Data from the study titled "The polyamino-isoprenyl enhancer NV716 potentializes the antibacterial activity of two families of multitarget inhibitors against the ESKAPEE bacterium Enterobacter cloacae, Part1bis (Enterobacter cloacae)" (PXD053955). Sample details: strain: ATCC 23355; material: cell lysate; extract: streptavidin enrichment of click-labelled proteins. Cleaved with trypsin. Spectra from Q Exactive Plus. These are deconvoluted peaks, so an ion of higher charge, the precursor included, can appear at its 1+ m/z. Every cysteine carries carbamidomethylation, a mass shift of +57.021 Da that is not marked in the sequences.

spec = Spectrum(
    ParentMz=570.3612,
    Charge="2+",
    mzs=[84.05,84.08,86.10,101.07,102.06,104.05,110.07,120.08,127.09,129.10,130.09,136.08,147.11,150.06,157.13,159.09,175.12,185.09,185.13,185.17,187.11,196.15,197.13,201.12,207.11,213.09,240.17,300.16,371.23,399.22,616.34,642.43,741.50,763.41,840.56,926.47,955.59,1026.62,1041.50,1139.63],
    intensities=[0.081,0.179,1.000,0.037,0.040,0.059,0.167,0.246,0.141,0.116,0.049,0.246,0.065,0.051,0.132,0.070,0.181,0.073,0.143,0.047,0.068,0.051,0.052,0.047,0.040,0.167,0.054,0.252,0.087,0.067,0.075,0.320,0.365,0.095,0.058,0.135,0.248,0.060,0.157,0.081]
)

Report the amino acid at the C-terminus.
R (arginine).

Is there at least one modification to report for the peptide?
No.

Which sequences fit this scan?
* LADVVAALIVR: confident, 99%

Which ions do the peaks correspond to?
86.10 is L/I immonium, 157.13 is a2, 175.12 is y1, 185.13 is b2, 300.16 is b3, 371.23 is a4, 399.22 is b4, 642.43 is y6, 741.50 is y7, 840.56 is y8, 955.59 is y9, 1026.62 is y10

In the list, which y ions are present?
y1, y6, y7, y8, y9 and y10.

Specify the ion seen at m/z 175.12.
m/z 175.12: y1, the last residue (R), charge 1+.